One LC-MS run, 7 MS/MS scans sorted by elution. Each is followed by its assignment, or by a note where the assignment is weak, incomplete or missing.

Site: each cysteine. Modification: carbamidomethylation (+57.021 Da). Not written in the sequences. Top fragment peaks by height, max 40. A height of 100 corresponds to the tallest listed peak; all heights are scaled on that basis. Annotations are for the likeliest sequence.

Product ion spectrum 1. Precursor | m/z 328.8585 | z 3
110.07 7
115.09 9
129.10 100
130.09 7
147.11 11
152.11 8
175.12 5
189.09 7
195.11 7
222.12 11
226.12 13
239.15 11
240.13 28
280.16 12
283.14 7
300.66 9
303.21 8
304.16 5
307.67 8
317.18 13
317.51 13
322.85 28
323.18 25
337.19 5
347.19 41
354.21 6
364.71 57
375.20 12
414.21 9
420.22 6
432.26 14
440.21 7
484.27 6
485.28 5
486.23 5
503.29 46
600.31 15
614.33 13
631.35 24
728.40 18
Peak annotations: 129.10 (y1-H2O), 364.71 (y6++), 503.29 (y4), 322.85 (parent-H2O+++), 240.13 (b2-NH3), 323.18 (parent-NH3+++), 631.35 (y5), 728.40 (y6), 432.26 (y3), 226.12 (internal PQ), 614.33 (y5-NH3), 239.15 (b2-H2O), 147.11 (y1), 152.11 (y2++), 303.21 (y2), 307.67 (y5-NH3++), 130.09 (y1-NH3), 354.21 (b3), 337.19 (b3-NH3), 485.28 (y4-H2O)
Rank 1: QKPQAERK (0.99)
Backbone bonds with an ion: 6 of 7
Stretches of unproven order: Q1-K2

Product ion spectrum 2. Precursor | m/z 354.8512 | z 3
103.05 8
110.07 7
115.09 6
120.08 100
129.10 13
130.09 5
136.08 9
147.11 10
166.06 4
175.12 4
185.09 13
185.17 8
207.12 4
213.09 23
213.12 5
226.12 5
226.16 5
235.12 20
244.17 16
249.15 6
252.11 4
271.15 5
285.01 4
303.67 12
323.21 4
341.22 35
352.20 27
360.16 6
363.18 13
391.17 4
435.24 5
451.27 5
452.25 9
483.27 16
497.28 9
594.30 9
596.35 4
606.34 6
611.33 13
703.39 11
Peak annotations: 120.08 (imm(F)), 341.22 (y3), 352.20 (y6++), 213.09 (internal PN[Deamidated]), 235.12 (internal PH), 244.17 (y2), 363.18 (internal PHQ), 185.09 (internal PN[Deamidated]-CO), 129.10 (y1-H2O), 303.67 (y5++), 703.39 (y6), 147.11 (y1), 452.25 (y4-NH3), 110.07 (imm(H)), 360.16 (b3), 606.34 (y5), 130.09 (y1-NH3), 226.12 (internal QP), 226.16 (y2-H2O), 451.27 (y4-H2O), 207.12 (internal PH-CO), 323.21 (y3-H2O)
Rank 1: FPN[Deamidated]PHQPPK (0.99)
Backbone bonds with an ion: 5 of 8
Stretches of unproven order: F1-N3, H5-Q6

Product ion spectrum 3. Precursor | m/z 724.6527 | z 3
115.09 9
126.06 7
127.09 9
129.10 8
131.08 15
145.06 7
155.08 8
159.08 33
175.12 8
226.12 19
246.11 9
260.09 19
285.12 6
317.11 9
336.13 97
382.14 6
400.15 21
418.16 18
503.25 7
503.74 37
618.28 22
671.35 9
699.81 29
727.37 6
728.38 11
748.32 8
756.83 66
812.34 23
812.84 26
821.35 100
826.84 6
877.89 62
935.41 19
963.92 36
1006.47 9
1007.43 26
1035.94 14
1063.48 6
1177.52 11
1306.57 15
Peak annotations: 821.35 (y13++), 756.83 (y12++), 877.89 (y14++), 503.74 (y8++), 963.92 (y16++), 159.08 (b2), 699.81 (y11++), 1007.43 (y17++), 812.84 (y13-NH3++), 812.34 (y13-H2O++), 618.28 (y10++), 400.15 (b5-H2O), 260.09 (internal SGD), 935.41 (y15++), 418.16 (b5), 131.08 (a2), 1035.94 (y18++), 317.11 (internal GSGD), 246.11 (b3), 1006.47 (y8), 748.32 (y12-NH3++), 175.12 (y1), 145.06 (internal GS), 285.12 (b4-H2O)
Rank 1: TGSGDIENYNDATQ[Deamidated]VRDCR (0.85); else TGSGDIENYN[Deamidated]DATQVRDCR (0.10)
Backbone bonds with an ion: 11 of 18
Stretches of unproven order: N10-D11, A12-C18

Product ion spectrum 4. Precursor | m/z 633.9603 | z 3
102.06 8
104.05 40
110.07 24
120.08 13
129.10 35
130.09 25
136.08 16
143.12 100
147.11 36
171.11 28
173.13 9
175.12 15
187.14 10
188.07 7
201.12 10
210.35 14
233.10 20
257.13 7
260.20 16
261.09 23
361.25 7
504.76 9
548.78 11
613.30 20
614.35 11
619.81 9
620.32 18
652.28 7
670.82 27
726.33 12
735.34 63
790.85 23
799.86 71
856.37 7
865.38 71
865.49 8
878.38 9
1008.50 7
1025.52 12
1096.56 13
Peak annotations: 143.12 (a2), 865.38 (y14++), 799.86 (y13++), 735.34 (y12++), 104.05 (imm(M)), 147.11 (y1), 129.10 (y1-H2O), 171.11 (b2), 670.82 (y11++), 130.09 (y1-NH3), 790.85 (y13-H2O++), 261.09 (internal ME), 233.10 (internal ME-CO), 613.30 (y10++), 136.08 (imm(Y)), 260.20 (y2), 1096.56 (y9), 726.33 (y12-H2O++), 1025.52 (y8), 548.78 (y9++), 102.06 (imm(E)), 865.49 (y7), 361.25 (y3), 856.37 (y14-H2O++), 1008.50 (y8-NH3)
Rank 1: GIMEEDEACGRQYTLK (0.99)
Backbone bonds with an ion: 11 of 15
Stretches of unproven order: G1-I2, G10-Y13

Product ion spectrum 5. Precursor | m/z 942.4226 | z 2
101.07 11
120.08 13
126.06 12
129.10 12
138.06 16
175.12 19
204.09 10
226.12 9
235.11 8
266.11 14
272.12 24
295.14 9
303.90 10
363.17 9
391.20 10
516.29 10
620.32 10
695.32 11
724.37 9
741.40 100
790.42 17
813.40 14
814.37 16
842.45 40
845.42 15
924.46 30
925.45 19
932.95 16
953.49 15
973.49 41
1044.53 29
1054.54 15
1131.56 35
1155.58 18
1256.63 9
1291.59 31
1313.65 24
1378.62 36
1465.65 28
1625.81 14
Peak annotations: 741.40 (y6), 973.49 (y8), 842.45 (y7), 1378.62 (y12), 1131.56 (y10), 1291.59 (y11), 1044.53 (y9), 1465.65 (y13), 272.12 (b3), 175.12 (y1), 120.08 (imm(F)), 129.10 (a2), 101.07 (imm(Q)), 516.29 (y4), 226.12 (internal PQ), 724.37 (y6-NH3), 235.11 (internal FS)
Rank 1: VGN[Deamidated]FSSCSAMTPQNLNR (0.99)
Backbone bonds with an ion: 11 of 16
Stretches of unproven order: V1-N3, P12-Q13, N14-N16

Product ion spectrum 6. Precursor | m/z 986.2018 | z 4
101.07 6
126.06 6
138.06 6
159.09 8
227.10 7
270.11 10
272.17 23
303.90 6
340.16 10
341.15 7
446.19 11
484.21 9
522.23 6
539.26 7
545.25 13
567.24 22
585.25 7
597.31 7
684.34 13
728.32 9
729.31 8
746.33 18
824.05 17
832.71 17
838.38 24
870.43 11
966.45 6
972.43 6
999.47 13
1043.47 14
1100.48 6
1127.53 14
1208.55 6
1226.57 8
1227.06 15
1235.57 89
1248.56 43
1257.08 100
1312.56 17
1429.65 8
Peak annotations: 1257.08 (y24++), 1248.56 (y24-NH3++), 838.38 (y24+++), 272.17 (y2), 746.33 (b6), 1312.56 (b12-H2O), 1043.47 (b9), 1127.53 (y9), 684.34 (y6), 999.47 (y8), 545.25 (b4), 870.43 (y7), 446.19 (b3), 340.16 (internal PGGQ), 728.32 (b6-H2O), 484.21 (internal PEAGE), 159.09 (imm(W)), 1429.65 (b13), 729.31 (b6-NH3), 585.25 (internal PEAGET), 227.10 (internal PE), 341.15 (internal NPE), 597.31 (y5), 1100.48 (b10), 101.07 (imm(Q)), 1208.55 (y23++), 972.43 (b8)
Rank 1: WMQVSNPEAGETVPGGQAQ[Deamidated]TGASTESGRQEWSSTHPR (0.35); else WMQVSNPEAGETVPGGQ[Deamidated]AQTGASTESGRQEWSSTHPR (0.35); else WMQVSNPEAGETVPGGQAQTGASTESGRQ[Deamidated]EWSSTHPR (0.20); else something unlisted (0.10)

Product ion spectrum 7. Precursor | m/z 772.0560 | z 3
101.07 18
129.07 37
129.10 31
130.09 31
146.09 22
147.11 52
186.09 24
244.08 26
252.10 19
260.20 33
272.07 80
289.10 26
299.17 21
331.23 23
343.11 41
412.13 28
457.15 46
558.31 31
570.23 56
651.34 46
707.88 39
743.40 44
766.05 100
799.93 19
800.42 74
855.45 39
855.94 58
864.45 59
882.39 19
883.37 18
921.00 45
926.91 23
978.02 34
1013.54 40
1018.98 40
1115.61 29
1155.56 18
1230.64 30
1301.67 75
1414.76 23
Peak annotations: 766.05 (parent-H2O+++), 272.07 (b2-NH3), 1301.67 (y12), 800.42 (y15++), 864.45 (y16++), 855.94 (y16-NH3++), 570.23 (b5-NH3), 147.11 (y1), 457.15 (b4-NH3), 651.34 (y12++), 921.00 (y17++), 743.40 (y14++), 343.11 (b3-NH3), 1018.98 (b19-H2O++), 1013.54 (y19++), 707.88 (y13++), 855.45 (y16-H2O++), 978.02 (y18++), 260.20 (y2), 129.10 (y1-H2O), 130.09 (y1-NH3), 558.31 (y10++), 1230.64 (y11), 1115.61 (y10), 289.10 (b2), 186.09 (internal AN), 1414.76 (y13), 331.23 (y3), 926.91 (b17-H2O++), 299.17 (internal ANL), 882.39 (b8-H2O), 101.07 (a1), 883.37 (b8-NH3)
Rank 1: QCANLQNAIADAEQ[Deamidated]RGELALK (0.99)
Backbone bonds with an ion: 13 of 20
Stretches of unproven order: Q1-C2, A12-L18

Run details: Origin (species): Homo sapiens. The sample: material: stimulated saliva; extract: LysC and trypsin digest; method: nano-LC C18 reversed phase, Q Exactive HF, top12 DDA HCD. Digestion protease: trypsin. Precursors were fragmented using HCD.